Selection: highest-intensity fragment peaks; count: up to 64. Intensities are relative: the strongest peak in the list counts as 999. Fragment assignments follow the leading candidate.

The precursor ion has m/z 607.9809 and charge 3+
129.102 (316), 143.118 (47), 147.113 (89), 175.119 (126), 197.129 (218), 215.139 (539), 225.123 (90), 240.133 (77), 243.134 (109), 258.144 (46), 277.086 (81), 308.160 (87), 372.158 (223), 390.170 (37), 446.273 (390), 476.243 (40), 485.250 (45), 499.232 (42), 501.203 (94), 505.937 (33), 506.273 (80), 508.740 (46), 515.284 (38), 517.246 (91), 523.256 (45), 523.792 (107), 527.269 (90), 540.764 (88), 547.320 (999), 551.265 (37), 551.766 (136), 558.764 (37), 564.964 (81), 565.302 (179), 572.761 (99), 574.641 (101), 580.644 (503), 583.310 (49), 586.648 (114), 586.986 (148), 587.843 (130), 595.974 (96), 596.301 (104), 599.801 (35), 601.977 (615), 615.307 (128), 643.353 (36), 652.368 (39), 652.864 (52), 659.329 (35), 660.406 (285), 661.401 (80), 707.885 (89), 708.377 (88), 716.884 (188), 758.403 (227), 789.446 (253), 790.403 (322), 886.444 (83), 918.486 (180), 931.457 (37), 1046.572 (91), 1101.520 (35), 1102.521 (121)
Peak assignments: 175.119 y1, 446.273 y4, 547.320 y5, 660.406 y6, 789.446 y7, 918.486 y8, 1046.572 y9, 523.792 y9²⁺, 587.843 y10²⁺, 652.368 y11²⁺, 716.884 y12²⁺, 790.403 y13²⁺, 527.269 y13³⁺, 564.964 y14³⁺, 243.134 b2, 390.170 b3, 517.246 b8²⁺, 515.284 y9-NH3²⁺, 643.353 y11-H2O²⁺, 707.885 y12-H2O²⁺, 708.377 y12-NH3²⁺, 758.403 y13-CH4SO²⁺, 225.123 b2-H2O, 372.158 b3-H2O, 501.203 b4-H2O, 886.444 b7-H2O, 508.740 b8-NH3²⁺, 572.761 b9-H2O²⁺, 215.139 a2, 586.648 precursor-CH4SO³⁺, 601.977 precursor-H2O³⁺, 240.133 EK-H2O internal, 258.144 EK internal, 277.086 M[Oxidation]E internal, 586.986 precursor-CH4SO³⁺ iso1, 652.864 y11²⁺ iso1
Sequences that fit:
#1 ELM[Oxidation]EEKKEEITGTLR: high
PTMs: oxidation on M3
Molecular formula: C76H132N20O29S
Calculated monoisotopic mass: 1820.9190 Da
Precursor mass error: +1.0 ppm
Share of listed intensity explained: 69%
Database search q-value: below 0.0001
Taxon: Homo sapiens
Observed mass: 1820.921 Da
Order not fixed by the main ion series: G12-L14

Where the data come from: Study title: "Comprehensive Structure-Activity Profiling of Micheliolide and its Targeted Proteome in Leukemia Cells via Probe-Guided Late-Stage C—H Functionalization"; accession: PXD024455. This sample is of Homo sapiens origin. Peptides were produced with trypsin as the protease. MS instrument: Q Exactive Plus | fragmentation: HCD.